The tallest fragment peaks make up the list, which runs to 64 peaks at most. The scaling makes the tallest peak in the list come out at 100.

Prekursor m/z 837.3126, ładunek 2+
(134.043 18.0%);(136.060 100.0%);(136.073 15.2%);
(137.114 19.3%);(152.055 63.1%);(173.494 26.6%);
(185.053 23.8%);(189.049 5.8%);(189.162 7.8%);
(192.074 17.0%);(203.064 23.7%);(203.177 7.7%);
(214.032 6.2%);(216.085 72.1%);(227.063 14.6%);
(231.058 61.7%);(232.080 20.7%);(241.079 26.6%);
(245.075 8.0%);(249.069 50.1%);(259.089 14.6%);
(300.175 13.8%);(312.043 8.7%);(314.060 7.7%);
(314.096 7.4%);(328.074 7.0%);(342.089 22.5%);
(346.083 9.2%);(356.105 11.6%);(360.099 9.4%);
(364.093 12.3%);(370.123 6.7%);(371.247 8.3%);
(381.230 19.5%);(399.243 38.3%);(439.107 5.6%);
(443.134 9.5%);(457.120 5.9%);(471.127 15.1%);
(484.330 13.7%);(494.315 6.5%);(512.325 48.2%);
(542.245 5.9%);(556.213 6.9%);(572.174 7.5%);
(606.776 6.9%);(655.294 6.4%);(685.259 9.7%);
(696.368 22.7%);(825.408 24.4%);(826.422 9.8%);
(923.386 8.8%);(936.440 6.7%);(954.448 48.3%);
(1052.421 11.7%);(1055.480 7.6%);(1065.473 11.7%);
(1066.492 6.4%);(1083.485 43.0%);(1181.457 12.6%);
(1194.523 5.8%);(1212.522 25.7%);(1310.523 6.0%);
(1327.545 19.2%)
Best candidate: K(+8.01)YVIS(+79.97)DEEEEDDD
Probability: 99%
Lower-ranked matches: none in contention
Precursor mass error: -0.8 ppm | Order taken from the database: K1-Y2, S5-E7
Annotation: y1 134.043, y2 249.069, y3 364.093, b2 300.175, b3 399.243, b4 512.325, b7 923.386, b8 1052.421, y2-H2O 231.058, y3-H2O 346.083, b3-H2O 381.230, b4-H2O 494.315, b6-H3PO4 696.368, b7-H3PO4 825.408, b8-H3PO4 954.448, b9-H3PO4 1083.485, b9-H3PO4²⁺ 542.245, b10-H3PO4²⁺ 606.776, a3 371.247, a4 484.330, int(DE-H2O) 227.063, int(EE-H2O) 241.079, int(DE) 245.075, int(EE) 259.089, int(EDD-H2O) 342.089, int(EDD) 360.099, immonium Y 136.073, b7-H3PO4 isotope 826.422

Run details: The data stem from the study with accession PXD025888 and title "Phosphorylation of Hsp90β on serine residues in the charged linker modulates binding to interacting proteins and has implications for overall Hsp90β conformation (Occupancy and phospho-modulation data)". The sample material stems from Homo sapiens. The instrument was Orbitrap Fusion.